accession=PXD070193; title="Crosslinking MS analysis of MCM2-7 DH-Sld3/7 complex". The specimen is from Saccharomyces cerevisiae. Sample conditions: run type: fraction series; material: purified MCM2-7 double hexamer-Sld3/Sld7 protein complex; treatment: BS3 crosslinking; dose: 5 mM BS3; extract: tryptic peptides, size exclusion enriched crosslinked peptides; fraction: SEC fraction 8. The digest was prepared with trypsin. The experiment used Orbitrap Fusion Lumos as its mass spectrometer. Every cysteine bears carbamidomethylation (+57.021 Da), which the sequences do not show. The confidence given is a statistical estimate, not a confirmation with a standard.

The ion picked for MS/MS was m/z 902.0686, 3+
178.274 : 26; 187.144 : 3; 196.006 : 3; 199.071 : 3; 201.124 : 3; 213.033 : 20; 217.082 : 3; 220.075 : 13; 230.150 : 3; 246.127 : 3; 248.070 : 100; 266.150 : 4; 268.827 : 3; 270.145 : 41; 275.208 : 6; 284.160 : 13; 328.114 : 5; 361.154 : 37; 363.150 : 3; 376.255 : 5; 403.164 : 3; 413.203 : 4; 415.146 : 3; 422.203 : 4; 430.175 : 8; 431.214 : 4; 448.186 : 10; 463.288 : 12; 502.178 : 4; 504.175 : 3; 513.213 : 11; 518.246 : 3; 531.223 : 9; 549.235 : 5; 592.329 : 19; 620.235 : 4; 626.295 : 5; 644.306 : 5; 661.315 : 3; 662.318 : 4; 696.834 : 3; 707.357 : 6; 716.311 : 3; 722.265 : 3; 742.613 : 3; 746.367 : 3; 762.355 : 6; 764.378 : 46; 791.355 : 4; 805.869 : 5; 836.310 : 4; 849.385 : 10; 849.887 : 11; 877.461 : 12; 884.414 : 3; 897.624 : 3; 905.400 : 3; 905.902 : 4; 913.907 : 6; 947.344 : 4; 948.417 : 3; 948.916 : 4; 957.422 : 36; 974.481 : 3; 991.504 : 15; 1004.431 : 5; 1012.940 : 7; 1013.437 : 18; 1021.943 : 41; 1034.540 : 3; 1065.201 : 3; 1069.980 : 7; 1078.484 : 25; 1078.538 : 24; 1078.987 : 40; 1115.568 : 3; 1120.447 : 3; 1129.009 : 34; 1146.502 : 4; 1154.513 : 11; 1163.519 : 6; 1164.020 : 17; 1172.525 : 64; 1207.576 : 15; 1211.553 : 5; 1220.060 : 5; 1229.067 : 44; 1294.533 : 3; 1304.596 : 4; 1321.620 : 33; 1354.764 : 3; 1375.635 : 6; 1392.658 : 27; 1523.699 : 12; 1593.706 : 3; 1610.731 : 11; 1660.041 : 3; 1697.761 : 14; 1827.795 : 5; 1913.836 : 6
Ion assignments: 275.208 (y2) | 376.255 (y3) | 463.288 (y4) | 592.329 (y5) | 707.357 (y6) | 764.378 (y7) | 877.461 (y8) | 991.504 (y9) | 1078.538 (y10) | 1207.576 (y11) | 1321.620 (y12) | 661.315 (y12++) | 1392.658 (y13) | 696.834 (y13++) | 1523.699 (y14) | 762.355 (y14++) | 1610.731 (y15) | 805.869 (y15++) | 1697.761 (y16) | 849.385 (y16++) | 913.907 (y17++) | 1913.836 (y18) | 957.422 (y18++) | 1021.943 (y19++) | 1078.484 (y20++) | 1129.009 (y21++) | 1172.525 (y22++) | 1229.067 (y23++) | 248.070 (b2) | 361.154 (b3) | 448.186 (b4) | 549.235 (b5) | 662.318 (b6) | 791.355 (b7) | 746.367 (y7-H2O) | 974.481 (y9-NH3) | 1304.596 (y12-NH3) | 1375.635 (y13-NH3) | 1593.706 (y15-NH3) | 905.400 (y17-NH3++) | 948.417 (y18-H2O++) | 948.916 (y18-NH3++) | 1012.940 (y19-H2O++) | 1013.437 (y19-NH3++) | 1069.980 (y20-NH3++) | 1163.519 (y22-H2O++) | 1164.020 (y22-NH3++) | 1220.060 (y23-H2O++) | 430.175 (b4-H2O) | 531.223 (b5-H2O) | 644.306 (b6-H2O) | 1294.533 (b12-H2O) | 220.075 (a2) | 199.071 (int ES-H2O) | 201.124 (int LS) | 217.082 (int ES) | 230.150 (int TK) | 431.214 (int STIE) | 849.887 (y16++ isotope) | 905.902 (y17-NH3++ isotope) | 1078.987 (y20++ isotope)
Best candidate: SCLSTIESESSMANESNIGDESTKK (0.99)
Theoretical neutral mass: 2703.1851 Da
Cleavages seen: 22 of 24
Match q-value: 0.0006
From protein: Minichromosome maintenance protein 5 (MCM5, P29496)
Organism: Saccharomyces cerevisiae
Neutral mass: 2703.184 Da